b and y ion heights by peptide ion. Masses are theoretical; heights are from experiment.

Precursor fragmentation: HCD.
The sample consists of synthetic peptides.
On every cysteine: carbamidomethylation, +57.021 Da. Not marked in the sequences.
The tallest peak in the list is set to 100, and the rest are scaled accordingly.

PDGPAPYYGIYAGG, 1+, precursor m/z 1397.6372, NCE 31
270.108; 22 b3
367.161; 12 y4
438.198; 100 b5
535.251; 19 b6
698.314; 55 b7
700.330; 9 y7
861.378; 43 b8
918.399; 62 b9
960.446; 55 y9
1031.483; 52 y10
1194.547; 25 b11
1265.584; 18 b12

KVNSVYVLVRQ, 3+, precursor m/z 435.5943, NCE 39
147.076; 12 y1
228.171; 2 b2
303.178; 15 y2
342.214; 6 b3
402.246; 59 y3
429.246; 12 b4
515.330; 100 y4
528.314; 19 b5
614.398; 38 y5
691.377; 9 b6
777.462; 15 y6
790.446; 1 b7

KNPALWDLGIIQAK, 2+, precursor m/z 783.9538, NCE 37
147.113; 35 y1
218.150; 60 y2
243.145; 55 b2
340.198; 5 b3
346.208; 65 y3
411.235; 12 b4
459.293; 100 y4
524.319; 20 b5
572.377; 18 y5
629.398; 73 y6
662.885; 5 y12 2+
710.398; 8 b6
742.482; 65 y7
825.425; 12 b7
857.509; 65 y8
938.509; 5 b8
995.531; 28 b9
1043.588; 75 y9
1108.615; 23 b10
1156.672; 33 y10
1221.699; 8 b11
1227.710; 15 y11
1324.762; 40 y12

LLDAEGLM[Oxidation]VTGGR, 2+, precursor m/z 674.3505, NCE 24
175.119; 4 y1
227.175; 42 b2
232.140; 5 y2
289.162; 23 y3
342.202; 39 b3
390.210; 29 y4
413.239; 17 b4
468.234; 6 y9 2+
489.278; 18 y5
503.753; 7 y10 2+
542.282; 22 b5
561.266; 16 y11 2+
599.304; 8 b6
617.808; 17 y12 2+
636.313; 39 y6
712.388; 8 b7
749.397; 16 y7
806.419; 93 y8
859.423; 7 b8
935.461; 47 y9
958.491; 7 b9
1006.499; 27 y10
1059.539; 5 b10
1121.526; 100 y11
1234.610; 5 y12

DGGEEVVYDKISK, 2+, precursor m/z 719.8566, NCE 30
147.113; 10 y1
173.056; 13 b2
230.077; 36 b3
234.145; 34 y2
347.229; 14 y3
359.120; 40 b4
475.324; 25 y4
476.279; 3 y8 2+
488.162; 51 b5
540.800; 5 y9 2+
587.231; 36 b6
590.351; 22 y5
605.322; 11 y10 2+
633.832; 15 y11 2+
662.343; 22 y12 2+
686.299; 13 b7
753.414; 75 y6
849.362; 3 b8
852.483; 100 y7
951.551; 51 y8
964.389; 2 b9
1080.594; 33 y9
1092.484; 2 b10
1205.568; 9 b11
1209.636; 3 y10
1266.658; 3 y11
1292.600; 3 b12

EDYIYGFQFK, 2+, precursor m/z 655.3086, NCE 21
147.113; 4 y1
245.077; 14 b2
294.181; 9 y2
408.140; 30 b3
422.240; 5 y3
451.742; 3 y7 2+
521.224; 13 b4
533.274; 7 y8 2+
569.308; 6 y4
626.330; 55 y5
684.288; 6 b5
741.309; 1 b6
789.393; 100 y6
888.377; 1 b7
902.477; 18 y7
1016.436; 2 b8
1065.540; 12 y8
1163.504; 2 b9

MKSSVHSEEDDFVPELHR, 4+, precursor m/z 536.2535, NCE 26
175.119; 3 y1
260.143; 2 b2
312.178; 2 y2
326.182; 71 y5 2+
375.716; 3 y6 2+
425.262; 7 y3
508.229; 1 b9 2+
554.305; 7 y4
565.743; 2 b10 2+
623.256; 51 b11 2+
628.290; 3 y16 3+
651.357; 100 y5
696.790; 77 b12 2+
746.325; 14 b13 2+
750.426; 2 y6
1245.505; 4 b11
1392.574; 2 b12

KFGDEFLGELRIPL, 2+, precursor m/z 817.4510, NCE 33
132.102; 3 y1
229.155; 66 y2
276.171; 27 b2
333.192; 8 b3
342.239; 7 y3
448.219; 35 b4
498.340; 18 y4
577.262; 13 b5
611.424; 56 y5
646.835; 63 b11 2+
703.377; 28 b12 2+
724.330; 13 b6
740.466; 13 y6
751.904; 6 b13 2+
753.404; 3 y13 2+
797.488; 100 y7
837.414; 18 b7
894.436; 3 b8
910.572; 55 y8
1023.478; 10 b9
1057.641; 48 y9
1136.562; 3 b10
1186.683; 42 y10
1292.663; 4 b11
1301.710; 11 y11
1358.731; 54 y12
1405.747; 4 b12
1505.800; 23 y13

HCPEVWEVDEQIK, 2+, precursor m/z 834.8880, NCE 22
147.113; 3 y1
260.197; 2 y2
298.097; 91 b2
388.255; 2 y3
517.298; 8 y4
524.192; 2 b4
623.261; 8 b5
632.325; 3 y5
641.264; 2 b10 2+
686.343; 2 y11 2+
705.293; 2 b11 2+
731.393; 3 y6
761.835; 2 b12 2+
766.359; 45 y12 2+
809.340; 3 b6
860.436; 5 y7
938.383; 3 b7
1037.451; 4 b8
1046.515; 9 y8
1145.584; 3 y9
1152.478; 7 b9
1281.521; 2 b10
1371.679; 100 y11
1409.579; 3 b11
1522.663; 4 b12
1531.710; 5 y12

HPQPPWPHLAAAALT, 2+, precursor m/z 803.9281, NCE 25
233.150; 4 y2
235.119; 22 b2
363.178; 8 b3
489.241; 6 b8 2+
545.783; 9 b9 2+
581.301; 15 b10 2+
616.820; 28 b11 2+
622.843; 3 y12 2+
652.338; 49 b12 2+
687.857; 100 b13 2+
735.399; 25 y14 2+
743.362; 5 b6
744.399; 54 b14 2+
864.494; 4 y9
977.474; 3 b8
1090.558; 3 b9
1161.595; 3 b10
1244.679; 14 y12
1372.737; 3 y13

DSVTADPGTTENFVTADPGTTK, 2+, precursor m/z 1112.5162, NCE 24
203.066; 2 b2
248.160; 3 y2
302.135; 9 b3
403.182; 12 b4
474.219; 5 b5
503.282; 54 y5
589.246; 22 b6
618.309; 17 y6
689.346; 7 y7
743.321; 2 b8
790.394; 25 y8
818.397; 100 y16 2+
844.368; 7 b9
875.910; 16 y17 2+
889.463; 11 y9
911.429; 5 y18 2+
945.416; 3 b10
961.953; 11 y19 2+
1011.487; 3 y20 2+
1036.531; 6 y10
1074.459; 2 b11
1150.574; 7 y11
1188.501; 2 b12
1279.616; 7 y12
1335.570; 5 b13
1380.664; 12 y13
1434.638; 7 b14
1481.712; 4 y14
1535.686; 1 b15
1538.733; 5 y15
1606.723; 2 b16
1635.786; 64 y16
1721.750; 4 b17
1750.813; 14 y17
1821.850; 4 y18
1922.898; 1 y19

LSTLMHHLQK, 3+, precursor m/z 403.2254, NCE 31
147.113; 100 y1
201.123; 27 b2
275.171; 18 y2
302.171; 10 b3
331.690; 25 y5 2+
388.255; 20 y3
397.211; 26 y6 2+
415.255; 10 b4
453.753; 31 y7 2+
504.276; 23 y8 2+
525.314; 58 y4
547.792; 32 y9 2+
662.373; 54 y5
793.414; 64 y6
820.413; 15 b7
906.498; 21 y7

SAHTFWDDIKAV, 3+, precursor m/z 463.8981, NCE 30
118.086; 17 y1
159.076; 10 b2
159.113; 5 y3 2+
189.123; 12 y2
296.135; 41 b3
317.218; 100 y3
330.682; 3 y6 2+
365.669; 29 b6 2+
397.183; 59 b4
423.182; 10 b7 2+
430.302; 54 y4
544.251; 61 b5
545.329; 51 y5
660.356; 61 y6
730.331; 12 b6
845.358; 7 b7
960.385; 10 b8
1073.469; 5 b9